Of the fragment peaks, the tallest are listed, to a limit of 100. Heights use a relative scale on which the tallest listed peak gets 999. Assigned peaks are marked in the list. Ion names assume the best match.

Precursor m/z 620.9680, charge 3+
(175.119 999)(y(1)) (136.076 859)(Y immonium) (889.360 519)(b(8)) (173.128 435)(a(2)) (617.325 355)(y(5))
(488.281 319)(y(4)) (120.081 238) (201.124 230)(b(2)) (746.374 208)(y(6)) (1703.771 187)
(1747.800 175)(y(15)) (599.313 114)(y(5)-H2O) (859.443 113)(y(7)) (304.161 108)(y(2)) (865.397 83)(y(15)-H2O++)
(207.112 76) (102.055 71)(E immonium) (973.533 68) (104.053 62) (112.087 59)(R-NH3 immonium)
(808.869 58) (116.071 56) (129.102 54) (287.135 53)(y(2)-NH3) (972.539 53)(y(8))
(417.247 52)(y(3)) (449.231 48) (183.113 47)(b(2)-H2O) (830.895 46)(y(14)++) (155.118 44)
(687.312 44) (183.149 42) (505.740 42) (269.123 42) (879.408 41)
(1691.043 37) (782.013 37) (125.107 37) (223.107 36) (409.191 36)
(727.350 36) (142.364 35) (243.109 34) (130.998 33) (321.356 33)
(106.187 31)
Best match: LSYATSLDLLEEAIER, carrying a calcium ion in place of two protons (+37.947 Da) at an undetermined site
Match confidence: 0.90
Competing matches: nothing close
Protein: Aspartate aminotransferase (aspB, P53001)

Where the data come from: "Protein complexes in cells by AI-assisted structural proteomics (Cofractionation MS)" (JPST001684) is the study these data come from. Species sampled: Bacillus subtilis subsp. subtilis str. 168. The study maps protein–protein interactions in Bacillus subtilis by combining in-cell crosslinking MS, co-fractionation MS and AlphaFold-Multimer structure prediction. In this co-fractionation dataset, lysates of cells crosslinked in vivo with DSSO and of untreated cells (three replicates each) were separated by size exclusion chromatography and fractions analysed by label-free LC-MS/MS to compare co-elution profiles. The sample: strain: 168. Protease: trypsin. Mass spectrometer: Q Exactive.